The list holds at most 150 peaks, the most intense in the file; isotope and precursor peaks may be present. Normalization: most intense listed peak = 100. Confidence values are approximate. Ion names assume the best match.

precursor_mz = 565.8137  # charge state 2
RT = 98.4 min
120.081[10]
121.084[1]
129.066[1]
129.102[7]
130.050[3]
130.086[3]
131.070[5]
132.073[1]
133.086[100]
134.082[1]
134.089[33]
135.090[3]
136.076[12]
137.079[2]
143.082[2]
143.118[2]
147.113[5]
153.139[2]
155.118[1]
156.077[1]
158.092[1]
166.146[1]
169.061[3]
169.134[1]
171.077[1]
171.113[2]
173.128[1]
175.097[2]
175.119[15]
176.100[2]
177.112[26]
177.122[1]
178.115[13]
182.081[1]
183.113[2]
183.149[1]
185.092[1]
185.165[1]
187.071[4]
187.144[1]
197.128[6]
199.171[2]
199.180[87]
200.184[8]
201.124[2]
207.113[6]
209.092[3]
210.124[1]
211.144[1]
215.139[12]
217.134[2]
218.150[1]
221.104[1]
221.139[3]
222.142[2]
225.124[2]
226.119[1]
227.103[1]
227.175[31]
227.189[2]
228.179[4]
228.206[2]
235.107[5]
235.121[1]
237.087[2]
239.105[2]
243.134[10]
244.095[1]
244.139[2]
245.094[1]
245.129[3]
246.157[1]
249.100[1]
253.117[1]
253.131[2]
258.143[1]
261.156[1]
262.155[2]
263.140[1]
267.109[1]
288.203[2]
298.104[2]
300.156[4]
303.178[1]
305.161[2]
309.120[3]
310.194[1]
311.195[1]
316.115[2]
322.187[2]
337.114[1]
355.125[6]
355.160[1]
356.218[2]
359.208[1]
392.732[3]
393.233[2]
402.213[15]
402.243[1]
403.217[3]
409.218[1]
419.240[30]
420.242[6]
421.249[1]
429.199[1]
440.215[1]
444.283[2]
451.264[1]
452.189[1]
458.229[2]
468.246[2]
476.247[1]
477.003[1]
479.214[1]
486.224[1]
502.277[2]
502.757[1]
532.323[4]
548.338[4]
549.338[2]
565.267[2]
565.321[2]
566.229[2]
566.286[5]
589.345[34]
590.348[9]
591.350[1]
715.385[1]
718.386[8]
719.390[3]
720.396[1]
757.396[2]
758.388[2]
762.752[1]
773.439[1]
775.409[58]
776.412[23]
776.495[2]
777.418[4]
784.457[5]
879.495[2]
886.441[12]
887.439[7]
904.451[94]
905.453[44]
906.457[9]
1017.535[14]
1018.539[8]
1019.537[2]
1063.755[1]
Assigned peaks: 175.12 y_1+, 322.19 y_2+, 419.24 y_3+, 532.32 y_4+, 589.35 y_5+, 718.39 y_6+, 775.41 y_7+, 904.45 y_8+, 1017.54 y_9+, 227.18 b_2+, 356.22 b_3+, 158.09 y_1-NH3+, 305.16 y_2-NH3+, 402.21 y_3-NH3+, 757.40 y_7-H2O+, 758.39 y_7-NH3+, 886.44 y_8-H2O+, 199.18 a_2+, 143.12 int. GL-CO, 169.06 int. EG-H2O, 171.11 int. GL, 183.15 int. LP-CO, 187.07 int. EG, 211.14 int. LP, 215.14 int. LE-CO, 217.13 int. PF-CO, 225.12 int. LE-H2O, 243.13 int. LE, 244.10 int. GEG, 245.13 int. PF, 298.10 int. EGE-H2O, 300.16 int. LEG, 316.12 int. EGE, 429.20 int. LEGE, 120.08 imm(F), 121.08 imm(F) M+1, 200.18 a_2+ M+1, 228.18 b_2+ M+1, 244.14 int. LE M+1, 403.22 y_3-NH3+ M+1, 420.24 y_3+ M+1, 421.25 y_3+ M+2, 590.35 y_5+ M+1, 591.35 y_5+ M+2, 719.39 y_6+ M+1, 720.40 y_6+ M+2, 776.41 y_7+ M+1, 777.42 y_7+ M+2, 887.44 y_8-H2O+ M+1, 905.45 y_8+ M+1, 906.46 y_8+ M+2, 1018.54 y_9+ M+1, 1019.54 y_9+ M+2
Assignment: LLEGEGLPFR, probability 0.99
Elemental formula: C52H83N13O15
Monoisotopic mass: 1129.6132 Da
Mass error: -0.3 ppm
Intensity explained: 62%
Cleavages seen: 9 of 9
Protein: Proto-oncogene tyrosine-protein kinase receptor Ret (RET, P07949)
Protein positions: 206-215
Organism: Homo sapiens
Neutral mass: 1129.613 Da

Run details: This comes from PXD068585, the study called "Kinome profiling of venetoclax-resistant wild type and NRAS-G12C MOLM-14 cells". Sample origin: Homo sapiens. Sample details: strain: MOLM-14; material: cells; genotype: NRAS G12C; extract: multiplexed kinase inhibitor bead enrichment. Digestion was done with trypsin. Fragment spectra were generated by HCD and measured on Q Exactive HF.